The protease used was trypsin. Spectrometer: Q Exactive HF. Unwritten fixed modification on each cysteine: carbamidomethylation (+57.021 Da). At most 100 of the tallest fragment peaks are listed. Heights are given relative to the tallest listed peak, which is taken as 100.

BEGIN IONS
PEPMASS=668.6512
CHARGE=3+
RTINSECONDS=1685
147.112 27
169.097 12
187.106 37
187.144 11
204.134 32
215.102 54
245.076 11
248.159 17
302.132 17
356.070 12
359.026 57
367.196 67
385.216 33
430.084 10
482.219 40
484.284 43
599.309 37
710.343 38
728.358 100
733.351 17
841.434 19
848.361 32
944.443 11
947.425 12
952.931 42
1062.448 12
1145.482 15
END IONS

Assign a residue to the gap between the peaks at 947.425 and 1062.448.
Subtraction gives 115.023, which matches the residue mass of aspartate (D) (115.027).

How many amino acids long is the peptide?
18 residues long.

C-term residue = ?
Lysine (K)

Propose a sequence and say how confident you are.
1. VDESSKSDVDTIEDVHTK, probability 99%

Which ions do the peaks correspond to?
147.112: y1, 187.106: a2, 215.102: b2, 245.076: internal DE, 248.159: y2, 302.132: internal SDV, 385.216: y3, 484.284: y4, 599.309: y5, 710.343: y6-H2O, 728.358: y6, 841.434: y7, 848.361: b8, 947.425: b9, 952.931: y17²⁺, 1062.448: b10, 1145.482: b11-H2O

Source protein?
TraB domain-containing protein (A0A7M7G651), residues 57 to 74; it is shared, with other genes numbering 2.